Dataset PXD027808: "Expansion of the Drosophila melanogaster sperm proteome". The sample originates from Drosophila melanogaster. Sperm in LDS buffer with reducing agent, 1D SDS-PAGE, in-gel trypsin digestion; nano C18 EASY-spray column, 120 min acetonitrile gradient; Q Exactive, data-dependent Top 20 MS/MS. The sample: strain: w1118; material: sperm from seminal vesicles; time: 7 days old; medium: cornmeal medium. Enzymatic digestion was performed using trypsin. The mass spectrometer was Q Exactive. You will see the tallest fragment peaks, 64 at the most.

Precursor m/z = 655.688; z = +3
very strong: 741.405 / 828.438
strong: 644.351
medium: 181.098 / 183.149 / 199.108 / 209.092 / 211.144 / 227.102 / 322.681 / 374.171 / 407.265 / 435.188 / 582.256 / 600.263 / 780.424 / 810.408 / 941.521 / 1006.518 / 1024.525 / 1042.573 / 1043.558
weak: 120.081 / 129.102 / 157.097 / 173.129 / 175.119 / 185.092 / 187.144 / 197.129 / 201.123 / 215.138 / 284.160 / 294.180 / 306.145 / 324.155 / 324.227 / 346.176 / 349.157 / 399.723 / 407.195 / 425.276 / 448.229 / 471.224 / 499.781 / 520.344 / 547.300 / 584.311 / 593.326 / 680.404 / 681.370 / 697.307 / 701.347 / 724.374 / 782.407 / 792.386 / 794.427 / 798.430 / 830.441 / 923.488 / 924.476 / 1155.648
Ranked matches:
- EPPEFPILTISPPVSWR: very strong
PTMs: none; Bonds covered: 12 of 16; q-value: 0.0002
Peak annotations: 120.08 is Imm-F, 157.10 is internal SP-CO, 173.13 is internal IS-CO, 175.12 is y1, 183.15 is internal PI-CO, 185.09 is internal SP, 187.14 is internal LT-CO, 197.13 is internal PV, 199.11 is a2, 201.12 is internal IS, 209.09 is b2-H2O, 211.14 is internal PI, 215.14 is internal LT, 227.10 is b2, 284.16 is internal PVS, 294.18 is internal PPV, 306.15 is b3-H2O, 322.68 is y5^2+, 324.16 is b3, 324.23 is internal PIL, 374.17 is internal PEF, 425.28 is internal PILT, 435.19 is b4-H2O, 448.23 is y3, 471.22 is internal PPEF, 547.30 is y4, 582.26 is b5-H2O, 584.31 is internal PEFPI, 600.26 is b5, 644.35 is y5, 724.37 is y6-NH3, 741.41 is y6, 782.41 is a7, 792.39 is b7-H2O, 810.41 is b7, 828.44 is y7, 923.49 is b8, 941.52 is y8, 1006.52 is b9-H2O, 1024.53 is b9, 1042.57 is y9, 1155.65 is y10